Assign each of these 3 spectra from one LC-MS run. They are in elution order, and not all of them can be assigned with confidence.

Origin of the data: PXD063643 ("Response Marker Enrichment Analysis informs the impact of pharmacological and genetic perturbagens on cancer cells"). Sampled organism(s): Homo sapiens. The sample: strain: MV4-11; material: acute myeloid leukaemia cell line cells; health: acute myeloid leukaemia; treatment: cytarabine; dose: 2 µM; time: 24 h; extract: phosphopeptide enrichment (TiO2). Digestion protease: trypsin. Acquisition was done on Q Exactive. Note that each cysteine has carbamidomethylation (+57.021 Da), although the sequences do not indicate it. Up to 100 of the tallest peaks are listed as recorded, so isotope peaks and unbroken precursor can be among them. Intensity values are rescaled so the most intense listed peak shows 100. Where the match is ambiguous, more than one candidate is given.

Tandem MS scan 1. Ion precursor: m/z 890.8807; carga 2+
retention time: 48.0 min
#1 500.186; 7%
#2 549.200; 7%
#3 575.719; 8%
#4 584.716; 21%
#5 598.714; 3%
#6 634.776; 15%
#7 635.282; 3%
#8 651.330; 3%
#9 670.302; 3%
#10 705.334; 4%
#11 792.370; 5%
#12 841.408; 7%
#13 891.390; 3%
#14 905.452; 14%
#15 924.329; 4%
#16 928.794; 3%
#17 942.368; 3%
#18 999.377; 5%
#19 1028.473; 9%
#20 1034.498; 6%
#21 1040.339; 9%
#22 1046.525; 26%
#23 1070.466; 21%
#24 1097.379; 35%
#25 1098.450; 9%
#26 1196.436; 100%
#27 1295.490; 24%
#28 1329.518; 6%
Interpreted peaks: 705.334 -> y6; 792.370 -> y7; 905.452 -> y8; 1034.498 -> y9
Candidates, best first:
1. SLSES[Phospho]YELSSDLQDK 35%
2. SLS[Phospho]ESYELSSDLQDK 25%
3. S[Phospho]LSESYELSSDLQDK 25%
4. SLSESY[Phospho]ELSSDLQDK 5%
The peaks do not settle the modification site.
Protein: IQ motif and SEC7 domain-containing protein 1 (IQSEC1, Q6DN90)

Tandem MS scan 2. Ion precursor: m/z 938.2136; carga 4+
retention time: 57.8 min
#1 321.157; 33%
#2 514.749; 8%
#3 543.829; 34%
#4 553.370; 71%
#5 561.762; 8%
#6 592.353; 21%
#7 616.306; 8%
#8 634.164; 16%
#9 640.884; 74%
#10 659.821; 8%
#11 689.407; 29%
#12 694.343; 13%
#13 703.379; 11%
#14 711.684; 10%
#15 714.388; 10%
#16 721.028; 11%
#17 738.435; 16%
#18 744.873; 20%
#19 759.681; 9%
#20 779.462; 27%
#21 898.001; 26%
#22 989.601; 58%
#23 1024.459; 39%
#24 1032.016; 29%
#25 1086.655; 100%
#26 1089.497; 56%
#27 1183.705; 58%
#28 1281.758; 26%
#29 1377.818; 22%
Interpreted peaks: 553.370 -> y5; 779.462 -> y7; 989.601 -> y9; 1086.655 -> y10; 543.829 -> y10++; 1183.705 -> y11; 592.353 -> y11++; 640.884 -> y12++; 1377.818 -> y13; 689.407 -> y13++; 659.821 -> b12++; 744.873 -> b14++; 898.001 -> y18-H3PO4++; 1089.497 -> b21-H3PO4++
Candidates, best first:
1. KPSKYPLCSADAAVSTT[Phospho]PPGS[Phospho]PPPPPPLPEPPVLK 50%
2. KPSKYPLCSADAAVS[Phospho]TTPPGS[Phospho]PPPPPPLPEPPVLK 15%
3. KPSKYPLCSADAAVST[Phospho]TPPGS[Phospho]PPPPPPLPEPPVLK 10%
The peaks do not settle the modification site.

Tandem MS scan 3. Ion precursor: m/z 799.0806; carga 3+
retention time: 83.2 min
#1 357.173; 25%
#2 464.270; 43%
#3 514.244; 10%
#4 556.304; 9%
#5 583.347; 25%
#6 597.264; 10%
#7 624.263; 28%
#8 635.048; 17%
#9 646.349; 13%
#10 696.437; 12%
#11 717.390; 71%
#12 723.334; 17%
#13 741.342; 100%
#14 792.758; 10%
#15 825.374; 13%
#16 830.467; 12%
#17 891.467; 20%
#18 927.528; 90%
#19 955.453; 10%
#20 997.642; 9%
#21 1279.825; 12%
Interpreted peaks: 646.349 -> y5; 717.390 -> y6; 927.528 -> b9; 464.270 -> b9++
Candidates, best first:
1. KAGLLVEDTLY[Phospho]QGLPAEVRDK 30%
2. KAGLLVEDT[Phospho]LYQGLPAEVRDK 15%
3. KAGLLVEDTLY[Phospho]QGPLAEVRDK 15%